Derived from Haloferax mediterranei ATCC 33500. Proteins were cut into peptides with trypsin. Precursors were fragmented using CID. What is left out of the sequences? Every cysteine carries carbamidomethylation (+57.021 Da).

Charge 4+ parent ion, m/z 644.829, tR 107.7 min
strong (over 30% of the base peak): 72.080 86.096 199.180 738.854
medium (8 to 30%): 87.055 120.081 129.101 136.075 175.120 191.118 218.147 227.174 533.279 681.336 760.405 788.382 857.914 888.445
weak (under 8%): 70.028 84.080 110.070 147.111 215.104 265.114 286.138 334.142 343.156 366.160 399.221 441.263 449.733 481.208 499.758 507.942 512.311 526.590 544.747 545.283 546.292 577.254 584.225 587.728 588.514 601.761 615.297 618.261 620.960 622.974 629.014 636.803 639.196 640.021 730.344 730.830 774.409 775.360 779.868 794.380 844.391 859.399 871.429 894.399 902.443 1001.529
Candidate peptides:
#1 IIVDAFDNLVDAYETHNLPNFR: 99%
Modifications: none | Formula: C117H174N30O36 | Theoretical neutral mass: 2575.2707 Da | Explained intensity: 71% | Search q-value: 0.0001 | Source protein: Glutamate dehydrogenase (gdhA1, I3R4R5) | Residues: 374-395 | Taxon: Haloferax mediterranei | Observed mass: 2575.287 Da
Assignments: 86.096 immonium L/I | 72.080 immonium V | 738.854 y12++ | 199.180 a2+ | 788.382 y13++ | 136.075 immonium Y | 120.081 immonium F | 533.279 y4+ | 227.174 b2+ | 87.055 immonium N | 888.445 b8+ | 681.336 y11++ | 760.405 y6+ | 175.120 y1+ | 1001.529 b9+ | 730.344 y12-NH3++ | 286.138 int VDA | 110.070 immonium H | 779.868 y13-NH3++ | 499.758 y8++ | 512.311 b5+ | 441.263 b4+ | 399.221 int IVDA | 774.409 b7+ | 334.142 int DAF | 871.429 b8-NH3+ | 215.104 int VD | 636.803 y10-H2O++